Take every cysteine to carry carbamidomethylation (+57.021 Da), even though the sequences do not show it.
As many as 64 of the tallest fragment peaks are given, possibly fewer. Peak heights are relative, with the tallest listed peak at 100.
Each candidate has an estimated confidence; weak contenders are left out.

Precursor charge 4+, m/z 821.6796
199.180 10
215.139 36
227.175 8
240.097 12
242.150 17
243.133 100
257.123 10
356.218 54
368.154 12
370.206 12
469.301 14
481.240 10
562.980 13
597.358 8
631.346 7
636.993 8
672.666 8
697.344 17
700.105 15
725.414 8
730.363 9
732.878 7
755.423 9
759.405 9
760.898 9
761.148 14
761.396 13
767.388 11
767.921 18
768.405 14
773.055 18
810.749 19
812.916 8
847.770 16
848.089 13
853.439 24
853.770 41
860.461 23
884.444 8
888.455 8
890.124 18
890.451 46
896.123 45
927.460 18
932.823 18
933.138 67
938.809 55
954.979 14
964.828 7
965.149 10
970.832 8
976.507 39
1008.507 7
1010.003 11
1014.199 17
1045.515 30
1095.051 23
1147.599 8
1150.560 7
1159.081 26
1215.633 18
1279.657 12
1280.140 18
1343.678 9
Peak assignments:
- int(IL-CO), 199.18
- a2, 215.14
- int(IL), 227.18
- int(LQ), 242.15
- b2, 243.13
- int(QQ), 257.12
- b3, 356.22
- int(LQQ), 370.21
- b4, 469.30
- b5, 597.36
- y5, 631.35
- y19(3+), 697.34
- b6, 725.41
- y20(3+), 730.36
- y6, 759.41
- y27(4+), 760.90
- y27(4+) M+1, 761.15
- y27(4+) M+2, 761.40
- y21(3+), 773.06
- y22(3+), 810.75
- y23(3+), 853.44
- y23(3+) M+1, 853.77
- y7, 860.46
- y16(2+), 888.46
- y24(3+), 896.12
- y25(3+), 938.81
- y26(3+), 976.51
- y18(2+), 1010.00
- y27(3+), 1014.20
- y19(2+), 1045.52
- y20(2+), 1095.05
- y10, 1147.60
- y21-NH3(2+), 1150.56
- y21(2+), 1159.08
- y22(2+), 1215.63
- y23(2+), 1279.66
- y24(2+), 1343.68
Top hit: LEILQQQLQVANEARDSAQTSVTQAQREK isolated at M+1, 70%; or LEILQQQ(+0.98)LQVANEARDSAQTSVTQAQREK, 15%
Organism: Homo sapiens

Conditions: Origin (species): Homo sapiens. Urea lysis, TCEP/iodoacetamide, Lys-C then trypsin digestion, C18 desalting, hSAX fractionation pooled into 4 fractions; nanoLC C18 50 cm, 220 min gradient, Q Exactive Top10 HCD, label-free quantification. Conditions of this sample: strain: NB4; material: cells; medium: RPMI-1640; method: label-free nanoLC-MS/MS, Q Exactive, Top10 HCD. enzyme=trypsin. For these spectra the fragmentation method was HCD.